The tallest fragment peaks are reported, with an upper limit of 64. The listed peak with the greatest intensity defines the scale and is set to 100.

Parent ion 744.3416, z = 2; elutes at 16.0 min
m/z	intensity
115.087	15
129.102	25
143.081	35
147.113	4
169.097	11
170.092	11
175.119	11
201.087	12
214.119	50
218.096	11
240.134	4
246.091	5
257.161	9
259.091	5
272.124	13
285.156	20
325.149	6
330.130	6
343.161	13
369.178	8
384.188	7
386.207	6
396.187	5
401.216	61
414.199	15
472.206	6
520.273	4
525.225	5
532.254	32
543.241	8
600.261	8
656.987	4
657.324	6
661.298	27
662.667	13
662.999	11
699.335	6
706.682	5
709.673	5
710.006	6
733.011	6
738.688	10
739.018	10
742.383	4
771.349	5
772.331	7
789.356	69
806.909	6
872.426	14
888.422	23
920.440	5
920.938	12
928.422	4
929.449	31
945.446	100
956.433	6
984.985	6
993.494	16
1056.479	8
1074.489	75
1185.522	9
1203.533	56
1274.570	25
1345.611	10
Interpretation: AAAAEEGVQEMPER
Probability correct: 0.99
Other contenders: none found
PTMs: none
Theoretical neutral mass: 1486.6722 Da
Precursor error: -2.4 ppm
Share of listed intensity explained: 74%
Protein: TonB-dependent receptor (Amuc_0336, B2UMW9)
Residues: 40-53
Species: Akkermansia muciniphila
Neutral mass: 1486.669 Da
Residues whose order the peaks leave open: P12-E13
Peak assignments: 115.087 a(2) | 143.081 b(2) | 175.119 y(1) | 201.087 int(AE) | 214.119 b(3) | 257.161 a(4) | 259.091 int(EE) | 272.124 int(AAE) | 285.156 b(4) | 330.130 int(AEE) | 343.161 int(AAAE) | 384.188 y(3)-NH3 | 396.187 b(5)-H2O | 401.216 y(3) | 414.199 b(5) | 525.225 b(6)-H2O | 532.254 y(4) | 543.241 b(6) | 600.261 b(7) | 661.298 y(5) | 699.335 b(8) | 771.349 y(6)-H2O | 772.331 y(6)-NH3 | 789.356 y(6) | 888.422 y(7) | 928.422 y(8)-NH3 | 945.446 y(8) | 956.433 b(10) | 1056.479 y(9)-H2O | 1074.489 y(9) | 1185.522 y(10)-H2O | 1203.533 y(10) | 1274.570 y(11) | 1345.611 y(12)

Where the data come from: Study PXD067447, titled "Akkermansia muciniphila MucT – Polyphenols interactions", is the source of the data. Species of origin: Akkermansia muciniphila ATCC BAA-835. Proteins were proteolysed with trypsin. The mass spectrometer used was Orbitrap Exploris 480, with HCD as the fragmentation method.